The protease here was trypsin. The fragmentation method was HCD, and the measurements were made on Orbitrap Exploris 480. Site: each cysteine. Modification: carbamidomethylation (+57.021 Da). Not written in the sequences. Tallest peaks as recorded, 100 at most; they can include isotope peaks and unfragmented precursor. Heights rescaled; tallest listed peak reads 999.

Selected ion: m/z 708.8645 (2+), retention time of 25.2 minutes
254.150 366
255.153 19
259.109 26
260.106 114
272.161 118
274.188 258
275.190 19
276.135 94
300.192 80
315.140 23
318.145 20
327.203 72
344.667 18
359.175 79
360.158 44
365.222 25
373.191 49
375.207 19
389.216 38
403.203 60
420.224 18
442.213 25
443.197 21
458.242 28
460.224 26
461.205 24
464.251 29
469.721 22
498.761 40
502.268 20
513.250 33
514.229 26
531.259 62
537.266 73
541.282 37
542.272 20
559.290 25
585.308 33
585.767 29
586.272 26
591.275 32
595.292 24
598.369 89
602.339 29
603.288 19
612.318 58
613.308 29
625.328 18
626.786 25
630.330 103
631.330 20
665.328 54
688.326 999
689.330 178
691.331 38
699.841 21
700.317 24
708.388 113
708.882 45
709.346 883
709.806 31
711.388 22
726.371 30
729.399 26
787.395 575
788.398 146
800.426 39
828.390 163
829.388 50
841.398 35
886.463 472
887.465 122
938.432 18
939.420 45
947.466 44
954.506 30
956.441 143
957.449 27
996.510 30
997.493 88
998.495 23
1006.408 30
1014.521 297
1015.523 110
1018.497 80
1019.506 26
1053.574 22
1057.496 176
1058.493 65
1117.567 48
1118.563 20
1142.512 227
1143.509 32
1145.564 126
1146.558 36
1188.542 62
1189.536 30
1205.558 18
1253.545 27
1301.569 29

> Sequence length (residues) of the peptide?
The peptide has 13 residues.

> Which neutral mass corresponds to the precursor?
In daltons, 1415.714, from (m/z − 1.00728) × 2.

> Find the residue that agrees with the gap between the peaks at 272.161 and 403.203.
The interval measures 131.042 and matches methionine (M), residue mass 131.040.

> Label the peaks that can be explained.
254.15 [b3-H2O], 255.15 [b3-H2O+i], 260.11 [internal-MQ], 272.16 [b3], 274.19 [y2], 275.19 [y2+i], 327.20 [internal-QVV], 344.67 [y6^2], 359.18 [internal-MQV], 373.19 [internal-LMQ], 375.21 [a4], 389.22 [y3], 403.20 [b4], 458.24 [internal-MQVV], 460.22 [internal-SLMQ], 498.76 [y9-H2O^2], 513.25 [b5-H2O], 514.23 [b5-NH3], 531.26 [b5], 591.28 [y5], 612.32 [b6-H2O], 613.31 [b6-NH3], 630.33 [b6], 631.33 [b6+i], 688.33 [y6], 689.33 [y6+i], 711.39 [b7-H2O], 729.40 [b7], 787.40 [y7], 788.40 [y7+i], 886.46 [y8], 887.47 [y8+i], 996.51 [y9-H2O], 997.49 [y9-NH3], 998.50 [y9-NH3+i], 1014.52 [y9], 1015.52 [y9+i], 1145.56 [y10], 1146.56 [y10+i]

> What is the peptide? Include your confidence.
ASLMQVVPSDDVR
How sure: 99%
Likely also present: DLMTQYQGDFAK (2+, m/z 708.83): 360.16 [b3], 461.21 [b4], 537.27 [y5], 665.33 [y6], 828.39 [y7], 956.44 [y8], 1057.50 [y9], 1188.54 [y10]